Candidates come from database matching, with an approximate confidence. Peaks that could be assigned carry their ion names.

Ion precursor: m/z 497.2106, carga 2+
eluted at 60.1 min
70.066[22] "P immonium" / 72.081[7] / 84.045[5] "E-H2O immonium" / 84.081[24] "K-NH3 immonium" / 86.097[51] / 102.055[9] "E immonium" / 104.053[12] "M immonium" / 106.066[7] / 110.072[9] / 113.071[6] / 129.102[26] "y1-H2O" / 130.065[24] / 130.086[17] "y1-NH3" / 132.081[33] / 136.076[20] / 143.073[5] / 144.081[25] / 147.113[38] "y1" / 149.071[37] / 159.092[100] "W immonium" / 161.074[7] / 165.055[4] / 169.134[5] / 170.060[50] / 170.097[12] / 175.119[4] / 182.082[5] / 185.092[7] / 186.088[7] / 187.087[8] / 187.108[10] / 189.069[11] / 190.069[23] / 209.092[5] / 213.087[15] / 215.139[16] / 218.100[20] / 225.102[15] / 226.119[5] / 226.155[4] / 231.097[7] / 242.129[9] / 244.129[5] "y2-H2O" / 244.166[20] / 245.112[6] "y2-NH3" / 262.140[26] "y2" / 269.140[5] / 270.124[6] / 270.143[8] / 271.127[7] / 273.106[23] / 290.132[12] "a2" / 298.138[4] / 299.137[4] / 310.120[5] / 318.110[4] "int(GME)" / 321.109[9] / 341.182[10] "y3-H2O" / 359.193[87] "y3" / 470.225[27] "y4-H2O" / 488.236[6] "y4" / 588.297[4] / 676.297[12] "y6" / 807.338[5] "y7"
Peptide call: WMGMEPDK (prob. 0.99)
Formula: C43H64N10O13S2; Theoretical neutral mass: 992.4096 Da; Precursor mass error: -2.9 ppm; Matched intensity: 44%; Protein's organism: Staphylococcus aureus; Order not fixed by the main ion series: G3-M4

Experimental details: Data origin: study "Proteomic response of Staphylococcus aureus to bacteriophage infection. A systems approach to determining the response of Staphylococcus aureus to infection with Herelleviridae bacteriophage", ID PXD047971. The sample was obtained from Staphylococcus aureus. The sample: strain: SA191REV (sequence type 239); material: cells; medium: LB. Peptides were produced with trypsin as the protease. The instrument used was Q Exactive HF.